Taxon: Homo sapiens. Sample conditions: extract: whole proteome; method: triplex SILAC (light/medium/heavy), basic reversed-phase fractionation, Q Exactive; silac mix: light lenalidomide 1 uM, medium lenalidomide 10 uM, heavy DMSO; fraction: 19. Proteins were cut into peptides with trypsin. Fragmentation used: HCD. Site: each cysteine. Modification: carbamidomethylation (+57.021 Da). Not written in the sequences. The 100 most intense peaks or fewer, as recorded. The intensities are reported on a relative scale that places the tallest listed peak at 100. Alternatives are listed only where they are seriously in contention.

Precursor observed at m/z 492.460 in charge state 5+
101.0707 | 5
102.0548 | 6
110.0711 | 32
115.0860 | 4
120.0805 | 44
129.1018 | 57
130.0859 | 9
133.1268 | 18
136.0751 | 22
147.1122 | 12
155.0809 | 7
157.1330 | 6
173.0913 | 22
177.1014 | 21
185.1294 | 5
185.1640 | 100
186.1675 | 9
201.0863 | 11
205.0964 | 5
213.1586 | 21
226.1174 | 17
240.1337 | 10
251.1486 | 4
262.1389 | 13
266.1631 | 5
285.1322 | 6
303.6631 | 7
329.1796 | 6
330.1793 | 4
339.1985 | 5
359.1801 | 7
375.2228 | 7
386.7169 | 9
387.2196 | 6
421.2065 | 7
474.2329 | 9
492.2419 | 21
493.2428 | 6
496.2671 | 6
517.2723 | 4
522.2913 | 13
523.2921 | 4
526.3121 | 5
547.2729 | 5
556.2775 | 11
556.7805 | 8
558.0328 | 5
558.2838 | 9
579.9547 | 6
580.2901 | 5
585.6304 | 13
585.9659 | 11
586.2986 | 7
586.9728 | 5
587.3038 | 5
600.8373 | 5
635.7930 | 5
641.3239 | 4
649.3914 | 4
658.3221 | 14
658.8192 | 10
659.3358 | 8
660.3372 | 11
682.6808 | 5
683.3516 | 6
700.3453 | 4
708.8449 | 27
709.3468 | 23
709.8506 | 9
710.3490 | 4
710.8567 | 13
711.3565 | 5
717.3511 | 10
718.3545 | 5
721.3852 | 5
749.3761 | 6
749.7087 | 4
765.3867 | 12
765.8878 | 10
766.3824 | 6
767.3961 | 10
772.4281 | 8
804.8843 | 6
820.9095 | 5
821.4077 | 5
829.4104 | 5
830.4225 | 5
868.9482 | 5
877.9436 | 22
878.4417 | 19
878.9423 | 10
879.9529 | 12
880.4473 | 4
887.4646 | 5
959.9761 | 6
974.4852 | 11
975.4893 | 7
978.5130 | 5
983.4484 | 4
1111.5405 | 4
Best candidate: VIAEKYPQLTGFHSDLHFLDK
Confidence: 0.99
Modified residues: none | Formula: C115H172N28O32 | Backbone bonds with an ion: 16 of 20 | Species: Homo sapiens | Observed mass: 2457.264 Da | Order taken from the database: V1-I2, A3-E4, K5-Y6, L16-H17
Ions assigned: 101.0707 (imm. Q), 102.0548 (imm. E), 110.0711 (imm. H), 120.0805 (imm. F), 129.1018 (y1-H2O), 130.0859 (y1-NH3), 136.0751 (imm. Y), 147.1122 (y1), 157.1330 (IA-CO internal), 173.0913 (AE-CO internal), 177.1014 (GF-CO internal), 185.1294 (IA internal), 185.1640 (a2), 186.1675 (a2 isotope), 201.0863 (AE internal), 205.0964 (GF internal), 213.1586 (b2), 226.1174 (PQ internal), 251.1486 (LH internal), 262.1389 (y2), 285.1322 (FH internal), 329.1796 (AEK internal), 339.1985 (PQL internal), 375.2228 (y3), 386.7169 (y6++), 387.2196 (y6++ isotope), 421.2065 (EKY internal), 492.2419 (AEKY internal), 493.2428 (AEKY internal isotope), 517.2723 (KYPQ internal), 522.2913 (y4), 523.2921 (y4 isotope), 547.2729 (y9-H2O++), 556.2775 (y9++), 556.7805 (y9++ isotope), 585.6304 (y15+++), 585.9659 (y15+++ isotope), 586.2986 (y15+++ 2nd isotope), 600.8373 (b11++), 658.3221 (y11++), 658.8192 (y11++ isotope), 682.6808 (y17+++), 708.8449 (y12++), 709.3468 (y12++ isotope), 709.8506 (y12++ 2nd isotope), 710.3490 (y12++ 3rd isotope), 749.3761 (y19+++), 749.7087 (y19+++ isotope), 765.3867 (y13++), 765.8878 (y13++ isotope), 766.3824 (y13++ 2nd isotope), 772.4281 (y6), 820.9095 (y14-NH3++), 821.4077 (y14-NH3++ isotope), 829.4104 (y14++), 877.9436 (y15++), 878.4417 (y15++ isotope), 878.9423 (y15++ 2nd isotope), 887.4646 (y7), 974.4852 (y8), 975.4893 (y8 isotope), 1111.5405 (y9)